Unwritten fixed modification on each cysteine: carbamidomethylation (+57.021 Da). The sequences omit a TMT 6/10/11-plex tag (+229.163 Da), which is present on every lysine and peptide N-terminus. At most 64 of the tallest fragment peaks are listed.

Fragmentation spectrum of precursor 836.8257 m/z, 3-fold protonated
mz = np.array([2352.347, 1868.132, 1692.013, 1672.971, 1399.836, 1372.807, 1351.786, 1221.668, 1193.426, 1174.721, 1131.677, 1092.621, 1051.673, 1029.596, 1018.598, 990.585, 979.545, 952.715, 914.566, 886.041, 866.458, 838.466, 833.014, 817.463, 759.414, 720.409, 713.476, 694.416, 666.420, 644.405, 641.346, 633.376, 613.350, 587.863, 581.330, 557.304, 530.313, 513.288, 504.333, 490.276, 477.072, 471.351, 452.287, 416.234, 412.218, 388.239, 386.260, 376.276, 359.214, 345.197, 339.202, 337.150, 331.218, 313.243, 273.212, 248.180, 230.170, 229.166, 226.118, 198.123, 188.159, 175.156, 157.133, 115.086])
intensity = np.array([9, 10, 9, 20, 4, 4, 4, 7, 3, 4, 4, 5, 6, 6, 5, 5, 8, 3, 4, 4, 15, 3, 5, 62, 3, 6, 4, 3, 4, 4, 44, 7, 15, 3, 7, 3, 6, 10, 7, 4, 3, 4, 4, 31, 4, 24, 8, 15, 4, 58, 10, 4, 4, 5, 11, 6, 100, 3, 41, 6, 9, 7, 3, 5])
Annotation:
int. PQ-CO	198.12
int. PQ	226.12
whole tag	230.17
int. PQI	339.20
b1	345.20
y1	376.28
a2	388.24
b2	416.23
int. PQIL	452.29
int. LK	471.35
y2	504.33
b3	513.29
int. PQILE	581.33
y6^2+	587.86
a4	613.35
y3	633.38
b4	641.35
y7^2+	644.41
int. PQILEL	694.42
int. LELK	713.48
y4	720.41
y5	817.46
a6	838.47
b6	866.46
y11^2+	886.04
b7	979.55
b8	1092.62
y6	1174.72
b9	1221.67
b11	1692.01
y12	1868.13
Top candidate: DAPQPQILELKPSEQK
Reliability: very strong
Other possibilities: nothing close
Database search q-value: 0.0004
Organism: Mus musculus
Observed mass: 2507.455 Da
Order taken from the database: none

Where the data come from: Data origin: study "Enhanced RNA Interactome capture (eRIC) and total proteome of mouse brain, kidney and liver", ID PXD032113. The sample comes from Mus musculus. Enzyme: trypsin. Measured on Orbitrap Fusion Lumos.